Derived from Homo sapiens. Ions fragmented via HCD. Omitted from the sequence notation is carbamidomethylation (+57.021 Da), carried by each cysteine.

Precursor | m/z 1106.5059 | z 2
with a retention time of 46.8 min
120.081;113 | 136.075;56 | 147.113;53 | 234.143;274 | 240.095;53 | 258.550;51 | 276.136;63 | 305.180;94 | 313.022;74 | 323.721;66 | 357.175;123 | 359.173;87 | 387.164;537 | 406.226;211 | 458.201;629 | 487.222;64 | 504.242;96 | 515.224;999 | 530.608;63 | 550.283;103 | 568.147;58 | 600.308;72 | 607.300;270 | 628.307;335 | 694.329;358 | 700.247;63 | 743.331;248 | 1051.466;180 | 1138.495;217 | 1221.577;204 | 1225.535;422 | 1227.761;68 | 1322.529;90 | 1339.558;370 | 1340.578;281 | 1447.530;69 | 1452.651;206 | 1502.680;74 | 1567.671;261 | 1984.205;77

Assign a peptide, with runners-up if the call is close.
QQFAGLDLNSSDNQSGGSTASK, near certain

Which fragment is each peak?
{"b5-NH3+": 515.224, "b4-NH3+": 458.201, "b3-NH3+": 387.164, "y13+": 1225.535, "y14+": 1339.558, "y8+": 694.329, "b6-NH3+": 628.307, "y2+": 234.143, "y7+": 607.300, "y16+": 1567.671, "b7-NH3+": 743.331, "y12+": 1138.495, "y4+": 406.226, "y15+": 1452.651, "y11+": 1051.466, "AGLD internal": 357.175, "imm. F": 120.081, "y6+": 550.283, "y3+": 305.180, "y14-NH3+": 1322.529, "b2-NH3+": 240.095, "y1+": 147.113}

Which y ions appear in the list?
y1, y2, y3, y4, y6, y7, y8, y11, y12, y13, y14, y15 and y16.

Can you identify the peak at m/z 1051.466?
The ion observed at m/z 1051.466 is y11+. It represents the last 11 residues (DNQSGGSTASK), charge 1+.

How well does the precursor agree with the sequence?
Calc. m/z 1106.5093, error -3.0 ppm.